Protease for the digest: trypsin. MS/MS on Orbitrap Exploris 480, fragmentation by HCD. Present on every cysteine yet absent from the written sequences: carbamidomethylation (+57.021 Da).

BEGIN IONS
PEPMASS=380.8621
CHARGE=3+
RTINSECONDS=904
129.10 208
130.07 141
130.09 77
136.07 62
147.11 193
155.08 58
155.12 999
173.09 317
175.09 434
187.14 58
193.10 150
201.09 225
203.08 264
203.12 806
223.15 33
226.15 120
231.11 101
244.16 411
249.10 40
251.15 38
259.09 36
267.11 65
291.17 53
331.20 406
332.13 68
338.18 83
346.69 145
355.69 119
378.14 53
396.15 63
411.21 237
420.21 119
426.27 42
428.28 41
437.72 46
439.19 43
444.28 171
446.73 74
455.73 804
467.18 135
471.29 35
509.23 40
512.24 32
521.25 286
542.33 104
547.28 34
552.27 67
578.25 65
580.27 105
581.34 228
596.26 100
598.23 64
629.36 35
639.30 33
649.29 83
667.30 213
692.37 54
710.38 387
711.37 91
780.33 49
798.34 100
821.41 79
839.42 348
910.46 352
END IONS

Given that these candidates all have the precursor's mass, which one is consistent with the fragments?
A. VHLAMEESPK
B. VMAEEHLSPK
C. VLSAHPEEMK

Answer: B

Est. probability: 99%
Fragment ions:
- y1-H2O, 129.10
- y1-NH3, 130.09
- y1, 147.11
- internal AE-CO, 173.09
- internal MA-CO, 175.09
- internal AE, 201.09
- internal MA, 203.08
- a2, 203.12
- internal HL-CO, 223.15
- y2-H2O, 226.15
- b2, 231.11
- y2, 244.16
- internal EH-H2O, 249.10
- internal HL, 251.15
- internal EE, 259.09
- internal EH, 267.11
- y5++, 291.17
- y3, 331.20
- internal MAE, 332.13
- internal HLS, 338.18
- y6-H2O++, 346.69
- y6++, 355.69
- internal EEH-H2O, 378.14
- internal EEH, 396.15
- y7-H2O++, 411.21
- y7++, 420.21
- y4-H2O, 426.27
- y4, 444.28
- y8-H2O++, 446.73
- y8++, 455.73
- internal EEHL, 509.23
- y9-H2O++, 512.24
- y9++, 521.25
- y6-H2O, 692.37
- y6, 710.38
- y7-H2O, 821.41
- y7, 839.42
- y8, 910.46